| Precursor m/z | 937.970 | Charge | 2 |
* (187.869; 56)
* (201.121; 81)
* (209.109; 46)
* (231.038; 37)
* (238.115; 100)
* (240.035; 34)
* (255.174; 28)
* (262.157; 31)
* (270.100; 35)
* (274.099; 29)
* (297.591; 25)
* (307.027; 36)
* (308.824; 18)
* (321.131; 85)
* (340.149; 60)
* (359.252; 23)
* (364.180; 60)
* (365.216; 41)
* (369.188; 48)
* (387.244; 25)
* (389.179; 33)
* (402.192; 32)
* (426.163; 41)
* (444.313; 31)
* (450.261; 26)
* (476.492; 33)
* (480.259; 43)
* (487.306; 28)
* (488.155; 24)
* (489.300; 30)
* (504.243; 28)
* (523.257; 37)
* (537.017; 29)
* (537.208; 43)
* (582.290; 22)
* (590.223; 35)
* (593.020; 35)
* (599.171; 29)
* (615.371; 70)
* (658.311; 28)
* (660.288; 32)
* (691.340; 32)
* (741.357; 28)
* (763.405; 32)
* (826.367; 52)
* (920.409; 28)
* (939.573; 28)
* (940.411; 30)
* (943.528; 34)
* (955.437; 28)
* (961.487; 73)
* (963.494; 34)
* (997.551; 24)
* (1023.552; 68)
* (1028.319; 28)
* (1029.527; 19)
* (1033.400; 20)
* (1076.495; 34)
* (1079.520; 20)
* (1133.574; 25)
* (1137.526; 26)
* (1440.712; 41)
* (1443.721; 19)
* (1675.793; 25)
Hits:
- LSYAPGPLDTNMQQLAR (moderate, 75%)
Measured neutral mass: 1873.925 Da
Fragment matches: b2 (201.121) | b3 (364.180) | y4 (487.306) | y8 (961.487) | y9 (1076.495) | y13 (1440.712)

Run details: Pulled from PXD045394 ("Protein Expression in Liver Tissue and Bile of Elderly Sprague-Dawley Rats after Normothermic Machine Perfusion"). The biological source of the sample is Rattus norvegicus. Liver tissue homogenized and lyophilized; bile after 6 h perfusion; FASP digestion and desalting; nanoHPLC (UltiMate 3000) coupled to ESI-QTOF Impact II; ProteinScape label-free quantification, emPAI for bile. Conditions of this sample: strain: Sprague-Dawley; material: liver tissue. The protease used was trypsin. Spectra were acquired on impact II.